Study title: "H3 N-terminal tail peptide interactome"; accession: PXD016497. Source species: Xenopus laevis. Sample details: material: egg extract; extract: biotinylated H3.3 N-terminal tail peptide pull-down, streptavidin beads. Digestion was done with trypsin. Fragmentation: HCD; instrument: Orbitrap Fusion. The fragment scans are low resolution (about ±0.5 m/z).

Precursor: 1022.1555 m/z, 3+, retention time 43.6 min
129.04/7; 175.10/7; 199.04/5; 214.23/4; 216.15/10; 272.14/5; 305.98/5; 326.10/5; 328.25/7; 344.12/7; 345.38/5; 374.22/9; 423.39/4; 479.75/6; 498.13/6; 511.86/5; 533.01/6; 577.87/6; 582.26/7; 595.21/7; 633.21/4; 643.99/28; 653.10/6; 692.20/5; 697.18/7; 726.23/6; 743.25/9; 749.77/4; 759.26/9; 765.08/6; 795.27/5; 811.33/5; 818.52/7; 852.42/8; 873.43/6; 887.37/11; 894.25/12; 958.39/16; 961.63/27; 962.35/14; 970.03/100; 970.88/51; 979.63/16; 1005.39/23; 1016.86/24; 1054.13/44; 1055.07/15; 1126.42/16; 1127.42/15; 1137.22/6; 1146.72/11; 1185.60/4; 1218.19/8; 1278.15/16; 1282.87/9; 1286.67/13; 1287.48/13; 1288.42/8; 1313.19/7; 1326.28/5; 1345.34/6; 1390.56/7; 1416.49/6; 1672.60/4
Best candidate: NTASQKEQAPAPPNNTEPHQLNDYLMR
Probability: 99%
Mods: none
Chemical formula: C129H202N40O45S
Calculated mass: 3063.4468 Da
Precursor error: -0.7 ppm
Explained intensity: 47%
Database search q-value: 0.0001
Protein: MGC68514 protein (tprg1.L, Q6P416)
Residues: 27-53
Species: Xenopus laevis
Precursor neutral mass: 3063.445 Da
Residues whose order the peaks leave open: N1-T2, A3-S4, Q5-K6, P12-E17, H19-L21, Y24-L25
Peak identities:
ion	m/z
y1+	175.10
b2-NH3+	199.04
b2+	216.15
y2+	305.98
b4+	374.22
b9++	479.75
y4+	582.26
y9++	595.21
y10++	643.99
y5+	697.18
b7+	759.26
y6+	811.33
b8+	887.37
b9+	958.39
y16++	970.03
y17++	1005.39
y18++	1054.13
b11+	1126.42
y21++	1218.19
y10+	1286.67
y10+ isotope	1287.48